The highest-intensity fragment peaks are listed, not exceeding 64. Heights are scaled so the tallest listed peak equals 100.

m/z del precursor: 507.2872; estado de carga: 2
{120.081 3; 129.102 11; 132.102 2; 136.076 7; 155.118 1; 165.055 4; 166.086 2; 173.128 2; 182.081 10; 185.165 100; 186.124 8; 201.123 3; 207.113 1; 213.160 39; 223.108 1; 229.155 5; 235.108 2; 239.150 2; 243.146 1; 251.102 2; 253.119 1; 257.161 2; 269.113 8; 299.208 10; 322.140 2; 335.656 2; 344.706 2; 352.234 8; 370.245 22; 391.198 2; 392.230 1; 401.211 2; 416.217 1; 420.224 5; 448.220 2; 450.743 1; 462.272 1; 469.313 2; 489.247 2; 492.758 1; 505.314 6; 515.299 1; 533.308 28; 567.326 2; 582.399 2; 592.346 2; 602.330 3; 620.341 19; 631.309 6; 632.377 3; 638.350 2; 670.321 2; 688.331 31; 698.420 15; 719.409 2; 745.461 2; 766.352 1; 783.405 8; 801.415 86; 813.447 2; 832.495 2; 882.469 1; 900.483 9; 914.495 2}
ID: LVLGKAYSY
Confidence: very high
Precursor mass error: +0.5 ppm
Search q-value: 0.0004
Species: Homo sapiens
Neutral mass: 1012.560 Da
Annotation: 136.076 [Y immonium] | 182.081 [y1] | 185.165 [a2] | 186.124 [int GK] | 207.113 [int AY-CO] | 213.160 [b2] | 235.108 [int AY] | 251.102 [y2-H2O] | 257.161 [int GKA] | 269.113 [y2] | 299.208 [int LGK] | 322.140 [int AYS] | 370.245 [int LGKA] | 401.211 [y7²⁺] | 420.224 [int GKAY] | 450.743 [y8²⁺] | 582.399 [b6] | 631.309 [y5] | 670.321 [y6-H2O] | 688.331 [y6] | 745.461 [b7] | 783.405 [y7-H2O] | 801.415 [y7] | 832.495 [b8] | 882.469 [y8-H2O] | 900.483 [y8]

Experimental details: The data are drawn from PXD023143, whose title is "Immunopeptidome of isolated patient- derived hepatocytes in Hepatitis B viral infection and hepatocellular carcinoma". Biological source: Homo sapiens. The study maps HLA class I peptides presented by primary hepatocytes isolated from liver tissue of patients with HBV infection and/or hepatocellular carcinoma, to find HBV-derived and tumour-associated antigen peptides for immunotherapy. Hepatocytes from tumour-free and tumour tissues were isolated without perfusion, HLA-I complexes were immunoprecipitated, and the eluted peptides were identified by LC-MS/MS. Sample details: extract: HLA-I bound peptides (immunoprecipitation). Digestion protocol: none (no protease). The fragmentation method was HCD, and the measurements were made on Orbitrap Fusion Lumos.